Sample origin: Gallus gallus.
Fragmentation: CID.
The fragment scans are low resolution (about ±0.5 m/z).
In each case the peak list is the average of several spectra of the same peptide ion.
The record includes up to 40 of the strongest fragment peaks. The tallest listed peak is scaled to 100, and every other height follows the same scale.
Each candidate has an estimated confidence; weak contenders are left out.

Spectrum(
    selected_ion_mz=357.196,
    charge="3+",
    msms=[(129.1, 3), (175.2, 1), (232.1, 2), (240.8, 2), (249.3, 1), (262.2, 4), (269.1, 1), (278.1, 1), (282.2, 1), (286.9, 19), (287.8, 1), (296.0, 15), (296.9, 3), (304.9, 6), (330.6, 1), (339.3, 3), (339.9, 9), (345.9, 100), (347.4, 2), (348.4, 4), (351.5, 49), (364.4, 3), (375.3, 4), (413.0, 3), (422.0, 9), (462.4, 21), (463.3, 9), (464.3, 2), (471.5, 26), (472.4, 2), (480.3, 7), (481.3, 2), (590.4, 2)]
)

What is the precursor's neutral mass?
Taking the proton mass 1.00728 off the m/z and then multiplying by 3 gives 1068.566 Da.

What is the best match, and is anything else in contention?
KVDHQSLSR (0.99)

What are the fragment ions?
{"262.2": "y2 +SR", "375.3": "y3 +L", "364.4": "y6²⁺ +HQS", "422.0": "y7²⁺ +D", "471.5": "y8²⁺ +V", "480.3": "b4", "240.8": "b4²⁺", "304.9": "b5²⁺ +Q", "348.4": "b6²⁺ +S", "286.9": "y5-H2O²⁺", "339.3": "b6-H2O²⁺", "296.0": "y5²⁺ or b5-H2O²⁺", "462.4": "y4 or y8-H2O²⁺", "351.5": "precursor-H2O³⁺", "481.3": "b4 M+1"}

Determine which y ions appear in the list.
y2, y3, y6, y7 and y8.